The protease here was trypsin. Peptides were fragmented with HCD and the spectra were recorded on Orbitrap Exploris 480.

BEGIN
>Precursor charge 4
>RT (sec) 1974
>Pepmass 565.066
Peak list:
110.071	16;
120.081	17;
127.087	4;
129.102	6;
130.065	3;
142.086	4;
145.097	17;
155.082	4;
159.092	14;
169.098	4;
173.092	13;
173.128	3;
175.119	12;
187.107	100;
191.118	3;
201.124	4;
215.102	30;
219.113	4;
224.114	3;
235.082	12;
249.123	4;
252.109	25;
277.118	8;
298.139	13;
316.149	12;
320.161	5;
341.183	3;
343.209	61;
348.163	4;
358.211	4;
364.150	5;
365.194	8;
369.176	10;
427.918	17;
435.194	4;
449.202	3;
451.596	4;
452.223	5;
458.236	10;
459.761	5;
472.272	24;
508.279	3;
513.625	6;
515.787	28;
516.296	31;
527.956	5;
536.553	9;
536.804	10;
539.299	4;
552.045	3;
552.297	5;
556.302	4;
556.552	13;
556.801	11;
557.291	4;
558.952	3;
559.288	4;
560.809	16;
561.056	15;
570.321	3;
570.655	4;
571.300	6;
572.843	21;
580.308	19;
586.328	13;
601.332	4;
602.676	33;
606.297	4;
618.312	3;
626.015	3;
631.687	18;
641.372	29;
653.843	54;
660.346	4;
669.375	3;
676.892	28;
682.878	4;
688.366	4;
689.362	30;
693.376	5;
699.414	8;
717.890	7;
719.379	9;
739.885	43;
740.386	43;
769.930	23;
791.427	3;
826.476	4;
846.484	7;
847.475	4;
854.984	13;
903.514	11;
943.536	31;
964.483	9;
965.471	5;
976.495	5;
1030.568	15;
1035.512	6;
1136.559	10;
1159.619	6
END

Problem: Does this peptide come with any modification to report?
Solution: The answer is no.

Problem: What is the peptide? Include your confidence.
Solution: NHLSPGLWAHLIQLSGTTRR - 0.99

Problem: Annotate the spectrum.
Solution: y1+ = 175.119, y8++ = 459.761, y9++ = 516.296, y10++ = 572.843, y11++ = 641.372, y11+++ = 427.918, y12++ = 676.892, y12+++ = 451.596, y13++ = 769.930, y13+++ = 513.625, y14++ = 826.476, y15++ = 854.984, y15+++ = 570.321, y16++ = 903.514, y16+++ = 602.676, y17+++ = 631.687, y18+++ = 669.375, y19++++ = 536.553, b2+ = 252.109, b3+ = 365.194, b4+ = 452.223, b6+ = 606.297, b7+ = 719.379, b9+ = 976.495, b10++ = 557.291, y6-NH3+ = 660.346, y15-NH3++ = 846.484, b2-NH3+ = 235.082, b3-NH3+ = 348.163, b4-NH3+ = 435.194, a2+ = 224.114, parent-NH3++++ = 560.809, imm H = 110.071, imm W = 159.092, y19++++ M+1 = 536.804, parent-NH3++++ M+1 = 561.056, y15+++ M+1 = 570.655
Likely co-fragmented peptide: DVTAFESPFLKDPAR, charge 3, m/z 564.96; its peaks: b2+ = 215.102, b3+ = 316.149, y3+ = 343.209, y4+ = 458.236, y5+ = 586.328, y6+ = 699.414, y8+ = 943.536, y9+ = 1030.568